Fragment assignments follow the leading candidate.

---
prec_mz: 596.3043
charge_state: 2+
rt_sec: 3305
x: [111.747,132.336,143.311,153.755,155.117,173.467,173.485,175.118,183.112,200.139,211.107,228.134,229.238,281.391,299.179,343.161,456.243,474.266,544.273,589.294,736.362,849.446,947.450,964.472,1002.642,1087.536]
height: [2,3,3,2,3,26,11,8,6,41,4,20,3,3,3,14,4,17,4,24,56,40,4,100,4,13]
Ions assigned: 175.118 -> y1 | 474.266 -> y4 | 589.294 -> y5 | 736.362 -> y6 | 849.446 -> y7 | 964.472 -> y8 | 228.134 -> b2 | 343.161 -> b3 | 456.243 -> b4 | 947.450 -> y8-NH3 | 211.107 -> b2-NH3 | 200.139 -> a2
Best candidate: NLDLFDLADR (confidence 0.99)
Mods: none | Monoisotopic mass: 1190.5932 Da | Share of listed intensity explained: 79% | Species: Schizosaccharomyces japonicus | Precursor neutral mass: 1190.594 Da

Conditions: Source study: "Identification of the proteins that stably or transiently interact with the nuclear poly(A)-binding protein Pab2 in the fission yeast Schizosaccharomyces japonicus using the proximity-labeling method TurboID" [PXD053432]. Sample from Schizosaccharomyces japonicus. Conditions of this sample: material: vegetative cells; genotype: parental strain (untagged); treatment: no bait (parental control); extract: streptavidin enrichment of biotinylated proteins. Peptides were generated by digestion with trypsin. Spectra were acquired by HCD fragmentation; the instrument was Orbitrap Fusion.